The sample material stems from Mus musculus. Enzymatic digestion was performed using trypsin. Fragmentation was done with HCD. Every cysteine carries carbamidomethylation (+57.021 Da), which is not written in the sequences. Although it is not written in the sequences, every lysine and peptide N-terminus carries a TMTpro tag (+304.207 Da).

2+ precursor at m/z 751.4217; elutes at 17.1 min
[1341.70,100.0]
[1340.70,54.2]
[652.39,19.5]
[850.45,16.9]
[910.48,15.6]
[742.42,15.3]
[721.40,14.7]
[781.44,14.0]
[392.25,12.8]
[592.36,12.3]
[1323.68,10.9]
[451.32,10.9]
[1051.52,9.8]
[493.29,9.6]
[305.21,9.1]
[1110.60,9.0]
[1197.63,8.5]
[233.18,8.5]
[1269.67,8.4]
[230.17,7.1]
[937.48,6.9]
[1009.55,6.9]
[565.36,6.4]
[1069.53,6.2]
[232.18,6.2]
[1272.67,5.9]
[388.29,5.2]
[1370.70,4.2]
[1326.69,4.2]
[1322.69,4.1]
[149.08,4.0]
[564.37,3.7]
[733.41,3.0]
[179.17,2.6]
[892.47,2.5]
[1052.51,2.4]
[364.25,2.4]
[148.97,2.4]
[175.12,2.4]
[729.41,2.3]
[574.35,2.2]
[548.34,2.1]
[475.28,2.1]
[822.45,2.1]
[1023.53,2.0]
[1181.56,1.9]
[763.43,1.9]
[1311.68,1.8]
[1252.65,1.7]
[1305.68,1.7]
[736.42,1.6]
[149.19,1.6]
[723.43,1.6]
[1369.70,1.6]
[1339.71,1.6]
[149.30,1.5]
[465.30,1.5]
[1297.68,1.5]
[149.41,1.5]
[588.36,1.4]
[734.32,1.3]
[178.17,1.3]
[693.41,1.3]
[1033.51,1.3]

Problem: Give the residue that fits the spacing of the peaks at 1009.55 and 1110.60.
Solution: Gap 101.05: threonine (T), residue mass 101.05.

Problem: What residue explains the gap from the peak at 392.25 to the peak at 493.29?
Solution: The difference is 101.04, which corresponds to threonine (T), residue mass 101.05.

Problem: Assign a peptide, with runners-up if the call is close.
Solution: STVEESNK (confidence 99%)

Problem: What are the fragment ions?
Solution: y3 (652.39) | b5 (850.45) | y5 (910.48) | p-H2O(2+) (742.42) | b4 (721.40) | y4 (781.44) | b1 (392.25) | b3 (592.36) | y1 (451.32) | b7 (1051.52) | b2 (493.29) | intact tag (305.21) | y7 (1110.60) | b6 (937.48) | y6 (1009.55) | y2 (565.36) | a3 (564.37) | y5-H2O (892.47) | a1 (364.25) | b3-H2O (574.35) | y2-NH3 (548.34) | b2-H2O (475.28) | a5 (822.45) | a7 (1023.53) | y4-H2O (763.43) | a2 (465.30) | a4 (693.41) | b7-H2O (1033.51)